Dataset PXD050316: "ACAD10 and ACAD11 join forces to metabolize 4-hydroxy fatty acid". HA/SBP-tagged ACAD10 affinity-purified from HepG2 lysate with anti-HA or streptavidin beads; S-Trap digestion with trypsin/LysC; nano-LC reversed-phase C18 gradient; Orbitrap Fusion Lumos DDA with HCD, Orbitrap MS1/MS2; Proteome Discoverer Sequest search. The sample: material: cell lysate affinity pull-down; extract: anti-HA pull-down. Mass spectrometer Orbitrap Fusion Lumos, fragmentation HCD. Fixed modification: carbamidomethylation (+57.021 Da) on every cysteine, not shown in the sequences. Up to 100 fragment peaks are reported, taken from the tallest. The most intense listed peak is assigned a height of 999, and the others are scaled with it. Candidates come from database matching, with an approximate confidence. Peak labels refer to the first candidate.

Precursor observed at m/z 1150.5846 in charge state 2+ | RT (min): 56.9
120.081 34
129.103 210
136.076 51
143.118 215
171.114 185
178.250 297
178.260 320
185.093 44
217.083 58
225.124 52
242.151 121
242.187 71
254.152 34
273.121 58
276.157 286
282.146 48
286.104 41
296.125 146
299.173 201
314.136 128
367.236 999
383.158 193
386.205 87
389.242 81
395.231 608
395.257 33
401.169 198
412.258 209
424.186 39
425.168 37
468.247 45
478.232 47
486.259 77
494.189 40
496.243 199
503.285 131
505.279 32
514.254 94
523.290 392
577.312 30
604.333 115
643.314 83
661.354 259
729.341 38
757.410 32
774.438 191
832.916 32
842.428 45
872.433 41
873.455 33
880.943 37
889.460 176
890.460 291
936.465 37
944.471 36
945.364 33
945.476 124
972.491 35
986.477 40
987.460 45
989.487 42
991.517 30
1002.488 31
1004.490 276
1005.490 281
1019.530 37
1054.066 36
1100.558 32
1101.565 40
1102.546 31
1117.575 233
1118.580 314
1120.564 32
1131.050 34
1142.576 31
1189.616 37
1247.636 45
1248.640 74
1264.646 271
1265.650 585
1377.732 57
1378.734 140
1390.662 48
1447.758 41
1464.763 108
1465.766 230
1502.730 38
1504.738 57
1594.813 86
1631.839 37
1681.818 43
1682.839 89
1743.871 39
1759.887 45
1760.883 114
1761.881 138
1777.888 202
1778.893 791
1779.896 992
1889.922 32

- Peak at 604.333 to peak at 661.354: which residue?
  The two peaks differ by 57.021; this matches glycine (G), residue mass 57.021.

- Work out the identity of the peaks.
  [(276.16, "y2"), (389.24, "y3"), (503.29, "y4"), (604.33, "y5"), (661.35, "y6"), (774.44, "y7"), (889.46, "y8"), (1004.49, "y9"), (1117.58, "y10"), (1264.65, "y11"), (1377.73, "y12"), (1464.76, "y13"), (1777.89, "y16"), (225.12, "b2"), (282.15, "b3"), (395.23, "b4"), (523.29, "b5"), (486.26, "y4-NH3"), (757.41, "y7-NH3"), (872.43, "y8-NH3"), (986.48, "y9-H2O"), (987.46, "y9-NH3"), (1100.56, "y10-NH3"), (1759.89, "y16-H2O"), (880.94, "y16-NH3^2+"), (944.47, "y17-H2O^2+"), (505.28, "b5-H2O"), (1779.90, "b17-H2O"), (254.15, "a3"), (367.24, "a4"), (273.12, "GTN internal"), (296.13, "PSE-H2O internal"), (299.17, "GLQ internal"), (314.14, "PSE internal"), (386.21, "LGTN internal"), (401.17, "PSES internal"), (412.26, "LGLQ internal"), (514.25, "PSESI internal"), (120.08, "F immonium"), (1005.49, "y9 M+1"), (1101.57, "y10-NH3 M+1"), (1118.58, "y10 M+1")]

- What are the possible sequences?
  [Gln->pyro-Glu]-QLGLQPSESIFLDDLGTNLKE (0.99)

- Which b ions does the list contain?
  b2, b3, b4 and b5.